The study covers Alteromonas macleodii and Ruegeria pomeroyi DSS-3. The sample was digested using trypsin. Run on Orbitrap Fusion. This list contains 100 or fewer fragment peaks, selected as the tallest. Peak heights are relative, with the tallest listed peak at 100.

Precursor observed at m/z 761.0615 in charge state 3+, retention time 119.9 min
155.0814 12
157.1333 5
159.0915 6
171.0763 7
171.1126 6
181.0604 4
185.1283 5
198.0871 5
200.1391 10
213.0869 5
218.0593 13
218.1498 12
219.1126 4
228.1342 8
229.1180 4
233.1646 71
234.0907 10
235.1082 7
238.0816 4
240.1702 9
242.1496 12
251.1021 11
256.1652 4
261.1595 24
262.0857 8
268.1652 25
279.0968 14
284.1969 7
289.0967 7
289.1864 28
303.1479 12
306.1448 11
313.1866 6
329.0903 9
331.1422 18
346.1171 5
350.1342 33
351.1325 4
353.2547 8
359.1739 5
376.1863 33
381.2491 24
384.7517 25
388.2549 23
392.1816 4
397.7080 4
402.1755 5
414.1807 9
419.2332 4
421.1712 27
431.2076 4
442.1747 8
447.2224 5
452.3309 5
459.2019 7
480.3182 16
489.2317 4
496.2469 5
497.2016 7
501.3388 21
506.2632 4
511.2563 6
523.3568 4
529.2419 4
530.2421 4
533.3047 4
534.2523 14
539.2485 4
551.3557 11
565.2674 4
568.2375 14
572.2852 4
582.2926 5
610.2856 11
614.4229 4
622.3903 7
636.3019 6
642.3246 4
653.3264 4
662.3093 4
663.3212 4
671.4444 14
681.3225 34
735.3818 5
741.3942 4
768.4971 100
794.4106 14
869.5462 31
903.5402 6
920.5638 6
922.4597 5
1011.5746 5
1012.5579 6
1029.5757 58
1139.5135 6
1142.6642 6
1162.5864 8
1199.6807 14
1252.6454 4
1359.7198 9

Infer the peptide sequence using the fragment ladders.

The precursor ion at m/z 761.0615 carries charge 3+, so its neutral mass is 2280.163 Da.

With water plus a proton (19.018) as the starting point, the y ladder from the C-terminus reads:
y2 218.1498: +199.1320 = a gap, perhaps A + K
y3 289.1864: +71.0366 = A
y4 388.2549: +99.0685 = V
y5 501.3388: +113.0839 = L/I
y6 614.4229: +113.0841 = L/I
y7 671.4444: +57.0215 = G
y8 768.4971: +97.0527 = P
y9 869.5462: +101.0491 = T
y10 1029.5757: +160.0295 = C(+57.02)
y11 1142.6642: +113.0885 = L/I
y12 1199.6807: +57.0165 = G
y13 1359.7198: +160.0391 = C(+57.02)
Intact peptide (MH+) less the final y ion: 921.45 = a gap (residues unknown)

b ions: N-terminus first, starting mass one proton (1.007):
b2 261.1595: +260.1522 = a gap, perhaps F + L/I
b3 376.1863: +115.0268 = D
b4 539.2485: +163.0622 = Y
b5 610.2856: +71.0371 = A
b6 681.3225: +71.0369 = A
b7 794.4106: +113.0881 = L/I
b8 922.4597: +128.0491 = Q
b10 1139.5135: +217.0538 = a gap, perhaps C(+57.02) + G

These singly charged ions give only part of the sequence: (260.1522 Da)DYAALQC[Carbamidomethyl]GLC[Carbamidomethyl]TPGLLVA(199.1320 Da). Mass does not tell L from I, so L stands for either.

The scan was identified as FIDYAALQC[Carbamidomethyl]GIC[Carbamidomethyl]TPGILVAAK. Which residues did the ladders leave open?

Gap 260.1522 -> FI (260.152)
Gap 199.1320 -> AK (199.132)
Whole peptide: calculated 2280.165 Da, measured 2280.163.

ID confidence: high
Ion assignments:
155.08 → int(PG)
157.13 → int(AL-CO)
171.11 → int(GI)
185.13 → int(AL)
200.14 → y2-H2O
218.06 → int(C[Carbamidomethyl]G)
218.15 → y2
229.12 → int(ID)
233.16 → a2
234.09 → int(C[Carbamidomethyl]T-CO)
235.11 → int(YA)
242.15 → int(LQ)
251.10 → int(DY-CO)
256.17 → int(AAL)
261.16 → b2
262.09 → int(C[Carbamidomethyl]T)
268.17 → int(PGI)
279.10 → int(DY)
284.20 → int(GIL)
289.10 → int(QC[Carbamidomethyl])
289.19 → y3
306.14 → int(YAA)
313.19 → int(ALQ)
331.14 → int(C[Carbamidomethyl]GI)
346.12 → int(QC[Carbamidomethyl]G)
350.13 → int(DYA)
376.19 → b3
381.25 → int(PGIL)
384.75 → y8 2+
388.25 → y4
392.18 → int(IDY)
421.17 → int(DYAA)
459.20 → int(LQC[Carbamidomethyl]G)
480.32 → int(PGILV)
501.34 → y5
511.26 → a4
539.25 → b4
551.36 → int(PGILVA)
582.29 → a5
610.29 → b5
614.42 → y6
653.33 → a6
671.44 → y7
681.32 → b6
735.38 → y14-H2O 2+
768.50 → y8
794.41 → b7
869.55 → y9
922.46 → b8
1012.56 → y10-NH3
1029.58 → y10
1139.51 → b10
1142.66 → y11
1199.68 → y12
1359.72 → y13